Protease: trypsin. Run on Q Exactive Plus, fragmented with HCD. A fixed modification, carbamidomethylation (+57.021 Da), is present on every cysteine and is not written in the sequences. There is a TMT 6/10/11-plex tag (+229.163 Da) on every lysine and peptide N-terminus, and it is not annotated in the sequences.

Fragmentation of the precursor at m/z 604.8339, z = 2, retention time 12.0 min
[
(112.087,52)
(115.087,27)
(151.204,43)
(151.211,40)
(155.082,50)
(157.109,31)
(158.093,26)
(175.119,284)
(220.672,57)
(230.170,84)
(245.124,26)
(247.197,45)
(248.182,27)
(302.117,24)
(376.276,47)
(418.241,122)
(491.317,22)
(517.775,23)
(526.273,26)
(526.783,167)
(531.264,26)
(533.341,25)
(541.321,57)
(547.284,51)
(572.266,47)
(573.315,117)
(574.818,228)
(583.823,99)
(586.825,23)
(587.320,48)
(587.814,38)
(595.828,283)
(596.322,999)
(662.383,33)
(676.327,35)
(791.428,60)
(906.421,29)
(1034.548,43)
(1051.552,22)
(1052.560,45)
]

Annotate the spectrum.
imm R-NH3 112.087
y1-H2O 157.109
y1-NH3 158.093
y1 175.119
intact tag 230.170
y2-NH3 245.124
y4 418.241
b7 2+ 517.775
b2 533.341
y5 547.284
p-H2O 2+ 595.828
p-NH3 2+ 596.322
b3 662.383
y6 676.327
b4 791.428
b7 1034.548

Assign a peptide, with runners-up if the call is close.
FREEGVSR
Confidence in the match: high
Lower-ranked matches: none